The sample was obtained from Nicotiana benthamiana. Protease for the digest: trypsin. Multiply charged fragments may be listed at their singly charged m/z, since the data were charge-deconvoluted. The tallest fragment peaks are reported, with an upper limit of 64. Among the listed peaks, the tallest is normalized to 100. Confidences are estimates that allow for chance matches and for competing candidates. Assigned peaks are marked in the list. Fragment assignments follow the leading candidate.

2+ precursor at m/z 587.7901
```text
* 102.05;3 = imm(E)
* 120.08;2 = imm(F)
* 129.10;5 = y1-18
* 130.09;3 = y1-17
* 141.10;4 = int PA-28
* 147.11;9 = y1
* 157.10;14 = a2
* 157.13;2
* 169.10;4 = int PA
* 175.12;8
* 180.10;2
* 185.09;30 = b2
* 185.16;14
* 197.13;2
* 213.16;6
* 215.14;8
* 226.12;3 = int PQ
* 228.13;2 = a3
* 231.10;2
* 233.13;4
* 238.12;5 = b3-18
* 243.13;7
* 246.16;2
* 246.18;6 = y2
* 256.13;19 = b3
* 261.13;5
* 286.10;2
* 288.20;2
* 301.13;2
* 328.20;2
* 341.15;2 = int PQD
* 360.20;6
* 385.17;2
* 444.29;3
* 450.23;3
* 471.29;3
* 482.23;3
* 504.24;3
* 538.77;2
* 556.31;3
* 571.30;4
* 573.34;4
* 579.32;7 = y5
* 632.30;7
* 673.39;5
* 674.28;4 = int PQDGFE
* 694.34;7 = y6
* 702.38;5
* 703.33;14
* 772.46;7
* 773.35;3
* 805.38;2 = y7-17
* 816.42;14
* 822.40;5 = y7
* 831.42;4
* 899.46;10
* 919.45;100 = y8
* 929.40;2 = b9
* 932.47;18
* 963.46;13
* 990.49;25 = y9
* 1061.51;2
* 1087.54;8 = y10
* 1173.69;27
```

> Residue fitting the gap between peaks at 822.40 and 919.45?
A gap of 97.05 fits proline (P), residue mass 97.05.

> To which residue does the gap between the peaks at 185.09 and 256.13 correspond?
Taking the difference yields 71.04, in agreement with alanine (A), residue mass 71.04.

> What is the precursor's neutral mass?
1173.566 Da, which is the difference m/z − 1.00728 multiplied by 2.

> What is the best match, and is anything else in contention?
SPAPQDGFEVK
Reliability: almost certain

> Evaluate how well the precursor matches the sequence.
The calculated m/z is 587.7906, so the error is -0.8 ppm.

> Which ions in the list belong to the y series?
y1, y2, y5, y6, y7, y8, y9 and y10.